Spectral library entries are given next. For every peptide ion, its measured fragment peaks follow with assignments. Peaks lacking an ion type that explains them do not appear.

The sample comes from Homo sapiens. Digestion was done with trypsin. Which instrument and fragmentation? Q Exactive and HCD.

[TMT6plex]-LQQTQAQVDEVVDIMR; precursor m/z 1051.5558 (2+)
175.1190	437	y1
230.1703	999	tag ion
289.1328	169	y2-NH3
315.2594	342	a1
343.2543	532	b1
419.2435	984	y3
471.3132	492	b2
534.2707	119	y4
571.3772	141	a3
599.3715	346	b3
672.4264	94	a4
700.4196	215	b4
732.4077	165	y6
828.4776	295	b5
861.4500	526	y7
899.5149	209	b6
976.4758	99	y8
1027.5752	254	b7
1043.0483	141	parent-NH3^2+
1126.6428	113	b8
1241.6693	205	b9
1274.6416	165	y11
1370.7051	114	b10
1503.7413	156	y13
1504.7505	156	y13 isotope
1683.8759	113	b13
P(correct): 0.99

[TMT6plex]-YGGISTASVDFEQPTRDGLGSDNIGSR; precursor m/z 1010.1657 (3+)
158.0925	88	y1-NH3
175.1191	355	y1
230.1700	955	tag ion
319.1727	111	y3
365.2384	142	a1
393.2336	323	b1
450.2554	146	b2
507.2761	463	b3
546.3001	999	y5
592.3651	95	a4
620.3596	291	b4
707.3962	112	b5
722.8600	276	y14^2+
777.8824	91	y15-H2O^2+
778.3799	110	y15-NH3^2+
786.8885	391	y15^2+
790.4278	93	b6-H2O
808.4359	140	b6
879.4782	291	b7
924.9459	880	y17^2+
948.4979	131	b8-H2O
966.5089	233	b8
975.4857	790	y10
1004.4971	291	parent-NH3^3+
1027.5001	323	b17^2+
1090.5071	270	y11
1180.6025	618	b10
1229.5919	115	y12-NH3
1242.0917	438	b22^2+
1318.6351	124	y26^2+
1427.6844	262	b26^2+
P(correct): 0.99